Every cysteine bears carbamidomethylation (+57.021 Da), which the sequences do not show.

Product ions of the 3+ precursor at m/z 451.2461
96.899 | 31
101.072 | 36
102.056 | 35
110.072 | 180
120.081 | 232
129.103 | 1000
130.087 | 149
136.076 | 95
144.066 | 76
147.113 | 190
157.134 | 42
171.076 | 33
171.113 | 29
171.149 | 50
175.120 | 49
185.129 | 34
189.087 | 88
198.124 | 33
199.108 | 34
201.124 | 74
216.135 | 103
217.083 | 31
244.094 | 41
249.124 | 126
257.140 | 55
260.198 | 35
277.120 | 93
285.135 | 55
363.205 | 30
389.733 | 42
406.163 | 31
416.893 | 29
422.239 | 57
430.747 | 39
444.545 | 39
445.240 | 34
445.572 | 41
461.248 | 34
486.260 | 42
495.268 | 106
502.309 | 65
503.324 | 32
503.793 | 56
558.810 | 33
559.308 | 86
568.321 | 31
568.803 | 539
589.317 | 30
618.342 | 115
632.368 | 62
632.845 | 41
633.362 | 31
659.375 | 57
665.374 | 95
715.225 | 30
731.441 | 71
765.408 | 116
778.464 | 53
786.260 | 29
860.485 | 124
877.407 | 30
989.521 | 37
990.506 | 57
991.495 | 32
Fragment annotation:
- imm(E), 102.06
- imm(F), 120.08
- y1-H2O, 129.10
- y1-NH3, 130.09
- y1, 147.11
- b2-H2O, 198.12
- b2-NH3, 199.11
- b2, 216.14
- y2, 260.20
- b3, 363.21
- int(FEE), 406.16
- y7-NH3++, 422.24
- y7++, 430.75
- precursor-H2O+++, 445.24
- precursor-NH3+++, 445.57
- y8-H2O++, 486.26
- y8++, 495.27
- y4, 503.32
- y9++, 568.80
- y5, 632.37
- y10++, 632.85
- y6, 731.44
- y7, 860.49
- y8, 989.52
Rank 1: SKFEEVERSLK (prob. 0.99)
Calculated mass: 1350.7143 Da
Error: +1.6 ppm
Bonds covered: 9 of 10
Protein match: Glucosidase 2 subunit beta (Prkcsh, O08795)
Position in protein: 368-378
Species: Mus musculus
Observed mass: 1350.716 Da

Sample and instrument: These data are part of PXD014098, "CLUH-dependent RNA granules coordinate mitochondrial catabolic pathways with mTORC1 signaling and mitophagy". The sample under study is from Mus musculus. Sample details: material: primary hepatocytes; genotype: liver-specific Cluh knockout. The digestion used trypsin. Spectra from Q Exactive, fragmentation method HCD.